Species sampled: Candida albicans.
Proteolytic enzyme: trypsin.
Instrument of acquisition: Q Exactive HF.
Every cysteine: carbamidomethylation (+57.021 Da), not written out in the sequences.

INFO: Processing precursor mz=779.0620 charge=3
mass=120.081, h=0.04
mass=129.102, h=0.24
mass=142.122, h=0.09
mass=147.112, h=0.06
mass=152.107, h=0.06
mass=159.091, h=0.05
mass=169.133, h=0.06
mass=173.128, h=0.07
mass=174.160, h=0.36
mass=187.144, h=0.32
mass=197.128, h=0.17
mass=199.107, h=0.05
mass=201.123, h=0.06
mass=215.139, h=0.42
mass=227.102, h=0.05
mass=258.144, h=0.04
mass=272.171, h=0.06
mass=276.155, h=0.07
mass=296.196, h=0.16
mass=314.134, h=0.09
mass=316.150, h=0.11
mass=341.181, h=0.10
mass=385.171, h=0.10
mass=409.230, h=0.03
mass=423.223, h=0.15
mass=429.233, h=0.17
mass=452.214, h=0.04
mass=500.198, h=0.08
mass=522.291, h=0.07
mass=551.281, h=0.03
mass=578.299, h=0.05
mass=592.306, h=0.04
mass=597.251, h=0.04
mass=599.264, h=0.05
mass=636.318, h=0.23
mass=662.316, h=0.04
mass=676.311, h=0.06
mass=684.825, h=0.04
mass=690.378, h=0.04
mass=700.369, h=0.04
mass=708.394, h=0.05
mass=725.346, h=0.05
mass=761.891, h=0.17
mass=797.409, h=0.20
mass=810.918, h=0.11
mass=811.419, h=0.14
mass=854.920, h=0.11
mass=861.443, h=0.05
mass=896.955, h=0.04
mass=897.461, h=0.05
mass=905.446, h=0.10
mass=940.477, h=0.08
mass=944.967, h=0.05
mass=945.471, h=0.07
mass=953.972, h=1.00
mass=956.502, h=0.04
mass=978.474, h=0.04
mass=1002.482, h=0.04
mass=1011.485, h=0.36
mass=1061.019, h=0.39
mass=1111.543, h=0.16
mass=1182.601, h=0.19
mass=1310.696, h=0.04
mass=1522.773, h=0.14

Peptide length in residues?
Residue count: 21.

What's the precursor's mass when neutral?
From (m/z − 1.00728) × 3 we get 2334.164 Da.

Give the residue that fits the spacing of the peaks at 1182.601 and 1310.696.
The residue mass of lysine (K) is 128.095, which matches the gap of 128.095.

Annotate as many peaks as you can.
y1 147.112
y2 276.155
y3 423.223
y4 522.291
y6 708.394
y8 956.502
y10 1182.601
y11 1310.696
y13 1522.773
y13(2+) 761.891
y14(2+) 797.409
y15(2+) 854.920
y16(2+) 905.446
y17(2+) 953.972
y18(2+) 1011.485
y19(2+) 1061.019
y20(2+) 1111.543
b2 215.139
b4 429.233
y1-H2O 129.102
y2-H2O 258.144
y6-H2O 690.378
y17-H2O(2+) 944.967
y18-H2O(2+) 1002.482
b2-H2O 197.128
b3-H2O 296.196
a2 187.144
int(TV-CO) 173.128
int(PT) 199.107
int(TV) 201.123
int(PE) 227.102
int(DPT) 314.134
int(TVD) 316.150
int(PDK) 341.181
int(PTDA) 385.171
int(PTDAPD) 597.251
immonium F 120.081
y17-H2O(2+)+i 945.471

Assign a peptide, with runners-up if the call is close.
1. LTVDPTDAPDKPETFSVVFEK	99%

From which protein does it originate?
Argininosuccinate synthase (ARG1, A0A1D8PRR5), residues 208 to 228.

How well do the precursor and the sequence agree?
Expected m/z 779.0616; deviation +0.5 ppm.

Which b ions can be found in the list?
b2 and b4.

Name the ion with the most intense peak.
mz=953.972; ion=y17(2+); description=the last 17 residues (PTDAPDKPETFSVVFEK), charge 2+